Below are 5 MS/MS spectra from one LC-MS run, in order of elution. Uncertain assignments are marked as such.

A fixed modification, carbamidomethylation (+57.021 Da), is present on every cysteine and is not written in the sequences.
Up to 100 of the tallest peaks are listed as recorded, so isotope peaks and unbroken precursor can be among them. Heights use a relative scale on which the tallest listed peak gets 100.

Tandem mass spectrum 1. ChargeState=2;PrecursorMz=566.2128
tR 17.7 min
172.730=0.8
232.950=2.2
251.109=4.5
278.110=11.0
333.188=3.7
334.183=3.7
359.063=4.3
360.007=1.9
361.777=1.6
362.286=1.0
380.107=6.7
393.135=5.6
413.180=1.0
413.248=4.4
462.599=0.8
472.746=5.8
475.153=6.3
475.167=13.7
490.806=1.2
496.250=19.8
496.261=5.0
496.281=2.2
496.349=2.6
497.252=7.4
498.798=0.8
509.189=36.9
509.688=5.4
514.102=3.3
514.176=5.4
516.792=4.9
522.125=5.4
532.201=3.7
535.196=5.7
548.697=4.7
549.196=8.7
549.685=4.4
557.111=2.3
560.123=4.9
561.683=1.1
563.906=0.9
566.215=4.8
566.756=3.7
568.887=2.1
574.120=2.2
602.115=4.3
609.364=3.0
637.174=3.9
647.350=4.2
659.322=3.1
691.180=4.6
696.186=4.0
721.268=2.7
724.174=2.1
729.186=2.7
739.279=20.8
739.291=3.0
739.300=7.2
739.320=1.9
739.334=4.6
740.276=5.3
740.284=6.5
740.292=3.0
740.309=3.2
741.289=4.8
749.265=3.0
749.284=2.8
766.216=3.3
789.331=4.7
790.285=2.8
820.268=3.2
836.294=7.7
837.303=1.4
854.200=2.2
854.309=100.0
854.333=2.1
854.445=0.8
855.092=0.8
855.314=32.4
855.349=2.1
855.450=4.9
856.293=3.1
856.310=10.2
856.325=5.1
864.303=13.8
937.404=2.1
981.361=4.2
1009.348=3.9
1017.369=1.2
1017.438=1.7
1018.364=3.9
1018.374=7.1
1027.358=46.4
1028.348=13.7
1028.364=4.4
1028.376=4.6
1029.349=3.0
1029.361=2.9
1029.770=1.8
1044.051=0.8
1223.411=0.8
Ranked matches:
1. NYDY[+79.9663]YASR: confident
Marked peaks:
y6	854.309
y7++	509.189
y5	739.279
y4	496.250
b2	278.110
y6-H2O	836.294
b3	393.135
y7++ isotope	509.688
internal YDY[+79.9663]	522.125
y3	333.188
y5-H2O	721.268
y6-H2O isotope	837.303
y7	1017.369

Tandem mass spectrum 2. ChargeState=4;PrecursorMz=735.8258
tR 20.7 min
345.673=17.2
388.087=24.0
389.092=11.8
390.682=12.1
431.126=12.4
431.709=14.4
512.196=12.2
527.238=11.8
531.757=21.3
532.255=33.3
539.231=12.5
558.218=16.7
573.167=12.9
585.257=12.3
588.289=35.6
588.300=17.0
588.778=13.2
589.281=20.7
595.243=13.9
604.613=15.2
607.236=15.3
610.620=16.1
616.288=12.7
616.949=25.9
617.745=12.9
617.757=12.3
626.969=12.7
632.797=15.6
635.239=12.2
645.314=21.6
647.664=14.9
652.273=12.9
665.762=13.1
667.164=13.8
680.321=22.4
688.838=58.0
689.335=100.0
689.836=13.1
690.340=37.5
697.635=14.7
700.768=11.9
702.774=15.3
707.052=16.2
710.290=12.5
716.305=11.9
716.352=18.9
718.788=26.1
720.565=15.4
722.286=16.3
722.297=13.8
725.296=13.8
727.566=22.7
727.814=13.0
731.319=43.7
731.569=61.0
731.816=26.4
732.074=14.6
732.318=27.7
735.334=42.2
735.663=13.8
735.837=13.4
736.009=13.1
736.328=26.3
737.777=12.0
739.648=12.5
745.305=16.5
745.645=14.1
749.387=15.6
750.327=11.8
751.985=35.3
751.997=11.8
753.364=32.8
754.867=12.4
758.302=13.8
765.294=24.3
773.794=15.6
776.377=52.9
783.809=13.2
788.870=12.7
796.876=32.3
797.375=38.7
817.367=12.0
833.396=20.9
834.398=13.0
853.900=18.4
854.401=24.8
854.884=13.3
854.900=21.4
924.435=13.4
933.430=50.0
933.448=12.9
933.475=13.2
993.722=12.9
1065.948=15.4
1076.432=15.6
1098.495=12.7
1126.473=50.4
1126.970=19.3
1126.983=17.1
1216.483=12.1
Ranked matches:
1. RGPNYTSGY[+79.9663]GTNSELSNPSETESERK: confident
Marked peaks:
b6	689.335
precursor-NH3++++	731.569
y12++	688.838
b7	776.377
y20++	1126.473
precursor-H2O++++	731.319
y14++ isotope	797.375
b6 isotope	690.340
b5	588.289
y13++	753.364
y14++	796.876
precursor-NH3++++ 3rd isotope	732.318
precursor-NH3++++ isotope	731.816
y15++ isotope	854.401
y12-NH3++	680.321
y15++ 2nd isotope	854.900
y9++	531.757
b8	833.396
y20++ isotope	1126.970
y15++	853.900
y20++ isotope	1126.983
b10-H2O++	558.218
b9	1076.432
y6	749.387
b14-H2O++	773.794
precursor-NH3++++ 2nd isotope	732.074
y19+++	722.297
y17-NH3++	924.435
y10++	588.778
b12-H2O++	665.762
b8 isotope	834.398
b11++	617.745
b11-H2O	1216.483

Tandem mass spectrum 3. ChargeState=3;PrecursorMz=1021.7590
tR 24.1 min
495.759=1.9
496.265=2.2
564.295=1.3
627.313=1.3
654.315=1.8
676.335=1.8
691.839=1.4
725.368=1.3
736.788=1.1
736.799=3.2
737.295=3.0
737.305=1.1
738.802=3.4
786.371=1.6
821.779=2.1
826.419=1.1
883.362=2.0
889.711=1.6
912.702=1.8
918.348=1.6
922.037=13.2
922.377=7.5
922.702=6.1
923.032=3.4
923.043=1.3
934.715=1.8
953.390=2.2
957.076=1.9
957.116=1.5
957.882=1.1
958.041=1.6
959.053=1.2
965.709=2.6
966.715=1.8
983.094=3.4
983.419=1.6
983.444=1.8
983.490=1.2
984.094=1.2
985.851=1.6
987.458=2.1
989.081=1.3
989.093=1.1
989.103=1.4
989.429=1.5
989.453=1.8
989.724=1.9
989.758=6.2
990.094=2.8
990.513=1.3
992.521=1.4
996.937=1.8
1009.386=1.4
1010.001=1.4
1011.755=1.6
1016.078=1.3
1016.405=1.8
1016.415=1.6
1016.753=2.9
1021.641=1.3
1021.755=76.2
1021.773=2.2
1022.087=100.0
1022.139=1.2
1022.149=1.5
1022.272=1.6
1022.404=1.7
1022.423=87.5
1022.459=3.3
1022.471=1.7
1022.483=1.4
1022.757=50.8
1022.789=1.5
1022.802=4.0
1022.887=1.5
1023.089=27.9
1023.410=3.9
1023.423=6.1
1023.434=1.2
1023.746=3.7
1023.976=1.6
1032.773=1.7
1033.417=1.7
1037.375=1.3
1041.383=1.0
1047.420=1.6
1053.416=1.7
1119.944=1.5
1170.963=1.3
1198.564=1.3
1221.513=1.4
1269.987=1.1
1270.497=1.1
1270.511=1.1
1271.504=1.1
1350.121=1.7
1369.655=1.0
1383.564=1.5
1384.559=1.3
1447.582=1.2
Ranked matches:
1. VAEPGAEATSS[+79.9663]TGEESGS[+79.9663]EHPPAVPMHNK: unlikely
2. VAEPGAEATS[+79.9663]STGEESGS[+79.9663]EHPPAVPMHNK: unlikely
3. VAEPGAEAT[+79.9663]SSTGEESGS[+79.9663]EHPPAVPMHNK: unlikely
4. VAEPGAEATSSTGEES[+79.9663]GS[+79.9663]EHPPAVPMHNK: unlikely
Marked peaks (best match):
precursor+++ isotope	1022.087
precursor+++	1021.755
y26+++	922.037
y26+++ isotope	922.377
precursor-NH3+++ 2nd isotope	1016.753
y9++ isotope	496.265
y9++	495.759
b7	654.315
precursor-NH3+++ isotope	1016.405
precursor-NH3+++ isotope	1016.415
precursor-H3PO4+++ isotope	989.429
y13-H3PO4++	691.839
b20++	1037.375
y10++	564.295
precursor-NH3+++	1016.078
y6	725.368
y9	990.513
y23++	1269.987
precursor-H3PO4+++	989.093
y23++ isotope	1270.497

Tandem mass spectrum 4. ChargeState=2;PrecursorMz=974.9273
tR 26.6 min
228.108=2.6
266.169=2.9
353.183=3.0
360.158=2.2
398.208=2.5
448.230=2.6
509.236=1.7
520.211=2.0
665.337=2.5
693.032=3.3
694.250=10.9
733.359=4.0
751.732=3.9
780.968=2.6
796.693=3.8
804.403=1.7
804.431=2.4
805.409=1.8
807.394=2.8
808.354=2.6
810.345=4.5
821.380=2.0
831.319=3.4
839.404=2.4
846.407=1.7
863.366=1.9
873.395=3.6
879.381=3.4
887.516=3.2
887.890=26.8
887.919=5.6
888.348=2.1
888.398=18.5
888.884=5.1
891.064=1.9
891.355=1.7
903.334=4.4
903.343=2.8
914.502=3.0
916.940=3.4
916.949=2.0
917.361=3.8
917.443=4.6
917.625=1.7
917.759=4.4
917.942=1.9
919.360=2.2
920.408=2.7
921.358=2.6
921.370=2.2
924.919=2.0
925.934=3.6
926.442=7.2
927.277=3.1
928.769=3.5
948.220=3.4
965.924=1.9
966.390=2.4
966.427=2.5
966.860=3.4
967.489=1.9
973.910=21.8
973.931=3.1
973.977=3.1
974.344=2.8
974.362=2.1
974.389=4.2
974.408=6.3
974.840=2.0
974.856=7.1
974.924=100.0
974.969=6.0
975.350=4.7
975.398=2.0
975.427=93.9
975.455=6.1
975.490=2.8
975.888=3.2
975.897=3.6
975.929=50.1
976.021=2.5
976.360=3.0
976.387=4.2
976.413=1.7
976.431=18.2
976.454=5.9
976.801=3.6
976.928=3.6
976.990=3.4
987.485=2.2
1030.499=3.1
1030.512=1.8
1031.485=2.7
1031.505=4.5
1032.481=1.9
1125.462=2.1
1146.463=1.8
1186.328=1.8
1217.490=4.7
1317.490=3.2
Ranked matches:
1. SSPPASS[+79.9663]PQPEAPTSSWR: probable
Marked peaks:
precursor++	974.924
y16++	887.890
y16++ isotope	888.398
b7	694.250
precursor-H3PO4++ isotope	926.442
y6	733.359
precursor-H3PO4++	925.934
y16-NH3++	879.381
y9	1030.499
internal SPPA	353.183
y3	448.230
precursor-NH3++	966.427
b9	919.360
b9-H3PO4	821.380
precursor-H2O++	965.924
b6-H2O	509.236
y7	804.403

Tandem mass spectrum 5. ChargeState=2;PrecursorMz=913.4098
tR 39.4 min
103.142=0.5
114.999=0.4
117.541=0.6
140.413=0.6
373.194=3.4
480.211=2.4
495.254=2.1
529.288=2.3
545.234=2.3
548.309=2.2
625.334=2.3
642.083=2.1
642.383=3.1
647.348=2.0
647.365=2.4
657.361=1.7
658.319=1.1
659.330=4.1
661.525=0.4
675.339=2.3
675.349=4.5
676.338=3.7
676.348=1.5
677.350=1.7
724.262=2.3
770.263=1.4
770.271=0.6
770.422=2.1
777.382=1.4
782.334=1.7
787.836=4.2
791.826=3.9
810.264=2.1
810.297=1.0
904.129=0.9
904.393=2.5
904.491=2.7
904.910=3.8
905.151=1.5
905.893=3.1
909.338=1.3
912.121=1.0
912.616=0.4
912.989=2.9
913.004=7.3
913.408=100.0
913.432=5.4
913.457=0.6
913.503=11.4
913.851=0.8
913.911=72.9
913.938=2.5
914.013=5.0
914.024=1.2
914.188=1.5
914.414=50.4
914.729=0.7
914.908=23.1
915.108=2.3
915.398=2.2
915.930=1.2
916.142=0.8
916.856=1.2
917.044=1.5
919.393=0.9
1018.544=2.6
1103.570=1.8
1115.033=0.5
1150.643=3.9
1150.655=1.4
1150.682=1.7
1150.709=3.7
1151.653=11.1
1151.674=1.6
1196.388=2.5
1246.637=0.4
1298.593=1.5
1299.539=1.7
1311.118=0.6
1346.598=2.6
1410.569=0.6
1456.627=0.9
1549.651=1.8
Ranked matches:
1. KNEGVIEFVSY[+79.9663]SDMK: probable
Marked peaks:
precursor++	913.408
b11	1346.598
precursor-H2O++	904.393
y4	480.211
y6	810.264
b10	1103.570
y7	909.338

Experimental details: The sample was sourced from Homo sapiens. HEK293T cells expressing GFP-fused SRC kinase domain variants were compared with GFP-only control cells. Phosphopeptides were enriched and analysed by phosphoproteomics to study the effects of the variants. Sample details: strain: HEK293T; material: cell lysate; extract: TiO2 phosphopeptide enrichment. The peptides come from proteins digested with trypsin.